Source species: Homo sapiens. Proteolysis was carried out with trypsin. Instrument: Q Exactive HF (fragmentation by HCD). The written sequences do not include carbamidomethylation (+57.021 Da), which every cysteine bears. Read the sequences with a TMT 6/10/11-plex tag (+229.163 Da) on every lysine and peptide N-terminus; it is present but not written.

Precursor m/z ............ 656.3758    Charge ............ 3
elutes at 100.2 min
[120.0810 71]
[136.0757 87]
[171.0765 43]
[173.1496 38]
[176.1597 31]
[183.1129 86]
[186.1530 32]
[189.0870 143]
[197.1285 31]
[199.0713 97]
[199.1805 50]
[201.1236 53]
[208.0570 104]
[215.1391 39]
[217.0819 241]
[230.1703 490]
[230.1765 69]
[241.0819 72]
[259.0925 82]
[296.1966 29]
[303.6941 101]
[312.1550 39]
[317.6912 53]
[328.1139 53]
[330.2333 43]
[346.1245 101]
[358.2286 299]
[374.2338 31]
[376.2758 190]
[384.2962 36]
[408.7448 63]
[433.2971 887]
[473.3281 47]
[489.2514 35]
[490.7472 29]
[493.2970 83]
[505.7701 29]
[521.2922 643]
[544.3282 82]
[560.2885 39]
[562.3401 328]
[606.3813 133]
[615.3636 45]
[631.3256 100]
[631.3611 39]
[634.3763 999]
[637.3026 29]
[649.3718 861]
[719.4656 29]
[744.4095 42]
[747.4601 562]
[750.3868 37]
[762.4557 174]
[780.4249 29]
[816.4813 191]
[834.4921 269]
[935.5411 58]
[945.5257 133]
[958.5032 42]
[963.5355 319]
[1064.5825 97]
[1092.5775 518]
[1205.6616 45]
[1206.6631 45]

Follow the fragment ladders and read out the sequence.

Given a precursor m/z of 656.3758 and a charge of 3+, the neutral mass equals 1966.106 Da.

y series (read from the C-terminus; start 19.018, water plus a proton):
y1 376.2758: +357.2580 = K(+229.16)
y2 433.2971: +57.0213 = G
y3 562.3401: +129.0430 = E
y4 649.3718: +87.0317 = S
y5 762.4557: +113.0839 = L/I
Going from the last y ion to the whole peptide (MH+): 1204.66 = an open gap

The b-ion series, read from the N-terminus, with a start of 1.007 (one proton):
b1 358.2286: +357.2213 = Q with the terminal +229.16
b2 521.2922: +163.0636 = Y
b3 634.3763: +113.0841 = L/I
b4 747.4601: +113.0838 = L/I
b5 834.4921: +87.0320 = S
b6 963.5355: +129.0434 = E
b7 1092.5775: +129.0420 = E
b8 1205.6616: +113.0841 = L/I

The matching sequence is QYIISEELISEGK, which has a calculated mass of 1966.103 Da. The steps do not tell L from I, so the letters chosen there are not shown by the ladders.

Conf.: very strong
Peak labels: b(3) 634.3763; y(2) 433.2971; y(4) 649.3718; b(2) 521.2922; b(4) 747.4601; b(7) 1092.5775; intact tag 230.1703; y(3) 562.3401; b(6) 963.5355; b(1) 358.2286; b(5) 834.4921; SE internal 217.0819; b(5)-H2O 816.4813; y(1) 376.2758; y(5) 762.4557; SE-CO internal 189.0870; a(3) 606.3813; b(6)-H2O 945.5257; SEE internal 346.1245; SE-H2O internal 199.0713; a(7) 1064.5825; immonium Y 136.0757; IS-H2O internal 183.1129; a(2) 493.2970; y(3)-H2O 544.3282; EE internal 259.0925; EE-H2O internal 241.0819; a(6) 935.5411; SEE-H2O internal 328.1139; IS internal 201.1236; b(8) iso1 1206.6631; b(8) 1205.6616; a(1) 330.2333; y(4)-H2O 631.3611; a(4) 719.4656